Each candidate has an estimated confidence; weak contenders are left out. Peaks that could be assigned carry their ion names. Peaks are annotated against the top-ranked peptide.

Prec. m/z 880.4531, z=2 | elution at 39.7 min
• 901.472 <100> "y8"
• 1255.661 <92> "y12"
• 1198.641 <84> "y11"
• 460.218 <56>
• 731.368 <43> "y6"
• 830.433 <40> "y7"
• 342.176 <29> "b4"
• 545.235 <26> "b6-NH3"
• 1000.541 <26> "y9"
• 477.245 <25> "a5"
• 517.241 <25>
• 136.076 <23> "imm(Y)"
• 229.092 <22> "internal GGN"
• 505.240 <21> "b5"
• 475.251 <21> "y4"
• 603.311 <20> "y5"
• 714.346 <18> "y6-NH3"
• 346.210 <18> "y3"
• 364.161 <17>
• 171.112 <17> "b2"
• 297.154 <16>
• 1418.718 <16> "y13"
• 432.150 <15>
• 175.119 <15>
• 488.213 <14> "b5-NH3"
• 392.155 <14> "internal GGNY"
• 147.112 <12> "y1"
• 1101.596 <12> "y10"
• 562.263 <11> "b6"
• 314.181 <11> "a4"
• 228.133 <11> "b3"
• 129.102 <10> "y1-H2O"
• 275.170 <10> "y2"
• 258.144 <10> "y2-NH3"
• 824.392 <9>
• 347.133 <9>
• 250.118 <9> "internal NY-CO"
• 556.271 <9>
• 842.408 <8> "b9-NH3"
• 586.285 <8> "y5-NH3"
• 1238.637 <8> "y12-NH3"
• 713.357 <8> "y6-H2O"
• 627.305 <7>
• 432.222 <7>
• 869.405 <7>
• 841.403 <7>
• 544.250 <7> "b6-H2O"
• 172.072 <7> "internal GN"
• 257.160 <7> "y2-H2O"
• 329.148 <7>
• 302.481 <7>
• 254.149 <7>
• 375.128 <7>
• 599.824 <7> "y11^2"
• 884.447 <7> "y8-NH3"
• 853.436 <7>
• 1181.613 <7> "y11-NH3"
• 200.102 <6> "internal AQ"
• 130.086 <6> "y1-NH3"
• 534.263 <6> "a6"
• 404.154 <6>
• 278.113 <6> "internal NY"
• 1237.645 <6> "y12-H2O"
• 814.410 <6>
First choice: LGGNYGPTVAVQQEAQK (almost certain, 99%)
Elemental formula: C76H122N22O26; Theoretical neutral mass: 1758.8901 Da; Intensity explained: 78%; Bonds covered: 15 of 16; Protein: Branched-chain-amino-acid aminotransferase, mitochondrial (Bcat2, O35854); Protein's organism: Rattus norvegicus; Neutral mass: 1758.892 Da; Residues whose order the peaks leave open: L1-G2

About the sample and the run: The biological material was derived from Rattus norvegicus. Sample details: material: cardiac mitochondria; treatment: ex vivo ischemia-reperfusion; medium: hyperglycemic Krebs-Henseleit buffer. Proteins were proteolysed with trypsin. Mass spectrometer used: Q Exactive HF.